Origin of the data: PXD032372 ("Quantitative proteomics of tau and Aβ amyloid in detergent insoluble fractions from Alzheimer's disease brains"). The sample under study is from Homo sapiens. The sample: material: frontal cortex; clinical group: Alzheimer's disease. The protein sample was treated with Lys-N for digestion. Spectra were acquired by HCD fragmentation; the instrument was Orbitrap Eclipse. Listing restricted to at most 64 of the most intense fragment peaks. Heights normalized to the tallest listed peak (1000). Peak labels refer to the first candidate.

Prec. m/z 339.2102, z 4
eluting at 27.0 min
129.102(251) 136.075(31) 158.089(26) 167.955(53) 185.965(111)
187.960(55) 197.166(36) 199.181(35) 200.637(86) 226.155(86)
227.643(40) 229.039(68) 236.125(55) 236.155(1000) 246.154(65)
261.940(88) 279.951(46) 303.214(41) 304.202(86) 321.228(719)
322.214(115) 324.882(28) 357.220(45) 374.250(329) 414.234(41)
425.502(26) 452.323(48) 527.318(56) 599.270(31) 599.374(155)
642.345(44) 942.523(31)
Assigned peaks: y4^2 236.155, y3 374.250, y2 246.154, b4 414.234, y4-17^2 227.643
Match: KLDGKLIDPKRA - high, 90%
Theoretical neutral mass: 1352.8140 Da
Explained intensity: 38%
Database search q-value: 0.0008
Protein's organism: Homo sapiens
Observed mass: 1352.812 Da
Residues whose order the peaks leave open: K1-G4, K5-D8, R11-A12